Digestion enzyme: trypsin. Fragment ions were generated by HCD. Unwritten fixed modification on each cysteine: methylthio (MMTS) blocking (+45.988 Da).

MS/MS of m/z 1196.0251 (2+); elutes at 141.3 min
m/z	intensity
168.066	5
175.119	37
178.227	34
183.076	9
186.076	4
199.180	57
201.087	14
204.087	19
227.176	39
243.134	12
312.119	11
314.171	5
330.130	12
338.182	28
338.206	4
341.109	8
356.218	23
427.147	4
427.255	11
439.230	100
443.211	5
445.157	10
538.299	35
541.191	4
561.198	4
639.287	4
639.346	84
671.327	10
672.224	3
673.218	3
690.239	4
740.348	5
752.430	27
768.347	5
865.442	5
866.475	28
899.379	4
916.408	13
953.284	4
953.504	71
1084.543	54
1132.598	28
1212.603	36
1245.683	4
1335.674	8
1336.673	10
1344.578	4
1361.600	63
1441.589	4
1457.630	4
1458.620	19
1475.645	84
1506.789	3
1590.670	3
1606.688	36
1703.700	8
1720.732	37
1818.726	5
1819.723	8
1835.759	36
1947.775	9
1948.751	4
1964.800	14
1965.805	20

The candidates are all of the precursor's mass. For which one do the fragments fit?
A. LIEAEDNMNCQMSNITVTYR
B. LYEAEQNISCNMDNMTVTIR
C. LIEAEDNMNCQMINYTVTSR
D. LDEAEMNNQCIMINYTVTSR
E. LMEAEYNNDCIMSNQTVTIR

A, LIEAEDNMNCQMSNITVTYR. The b and y ions that match come to 21 for A, 1 for B, 15 for C, 3 for D and 1 for E.

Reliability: almost certain
Peak assignments: y1 175.119, int. EA-18 183.076, a2 199.180, int. EA 201.087, b2 227.176, int. IE 243.134, int. EAE-18 312.119, int. IEA 314.171, int. EAE 330.130, y2 338.182, b3-18 338.206, b3 356.218, b4 427.255, y3 439.230, int. IEAE 443.211, int. EAED 445.157, y4 538.299, y5 639.346, b6 671.327, y6 752.430, b7-17 768.347, y7 866.475, b8-17 899.379, b8 916.408, y8 953.504, y9 1084.543, y10 1212.603, y11-17 1344.578, y11 1361.600, y12-18 1457.630, y12-17 1458.620, y12 1475.645, y13 1606.688, y14-17 1703.700, y14 1720.732, y15-17 1818.726, y15-17 M+1 1819.723, y15 1835.759, y16-17 1947.775, y16 1964.800, y16 M+1 1965.805